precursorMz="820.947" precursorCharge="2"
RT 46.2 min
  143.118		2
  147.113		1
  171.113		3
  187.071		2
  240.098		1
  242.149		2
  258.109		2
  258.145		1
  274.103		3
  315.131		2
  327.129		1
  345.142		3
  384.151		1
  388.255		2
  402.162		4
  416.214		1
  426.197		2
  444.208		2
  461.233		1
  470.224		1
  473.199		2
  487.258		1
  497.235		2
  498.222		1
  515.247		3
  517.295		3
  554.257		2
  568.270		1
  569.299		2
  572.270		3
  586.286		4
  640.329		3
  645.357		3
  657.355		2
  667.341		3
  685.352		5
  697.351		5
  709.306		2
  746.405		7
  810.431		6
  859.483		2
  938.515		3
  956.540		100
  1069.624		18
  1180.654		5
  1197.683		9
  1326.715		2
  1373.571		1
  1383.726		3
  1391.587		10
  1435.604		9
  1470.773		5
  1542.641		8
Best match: VASGEQLPLTQEQIK (99%)
Modified residues: none | Elemental formula: C71H121N19O25 | Calculated mass: 1639.8781 Da | Share of listed intensity explained: 77% | Backbone bonds with an ion: 12 of 14 | Protein match: Uncharacterized protein (GSPATT00001876001, A0D718) | Position in protein: 317-331 | Neutral mass: 1639.879 Da | Stretches of unproven order: V1-A2, Q13-I14
Fragment assignments: 143.118 a2, 147.113 y1, 171.113 b2, 187.071 GE internal, 240.098 EQ-H2O internal, 242.149 QL internal, 258.109 EQ internal, 258.145 b3, 274.103 SGE internal, 315.131 GEQ internal, 345.142 ASGE internal, 388.255 y3, 402.162 SGEQ internal, 416.214 a5, 426.197 b5-H2O, 444.208 b5, 517.295 y4, 554.257 b6-H2O, 572.270 b6, 645.357 y5, 657.355 a7, 667.341 b7-H2O, 685.352 b7, 697.351 PLTQEQ internal, 746.405 y6, 859.483 y7, 956.540 y8, 1069.624 y9, 1180.654 y10-NH3, 1197.683 y10, 1326.715 y11, 1383.726 y12, 1470.773 y13

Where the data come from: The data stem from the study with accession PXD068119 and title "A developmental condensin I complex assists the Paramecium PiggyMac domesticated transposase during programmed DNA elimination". The sample derives from Paramecium tetraurelia. Digestion was done with trypsin. Mass spectrometer: timsTOF Pro 2.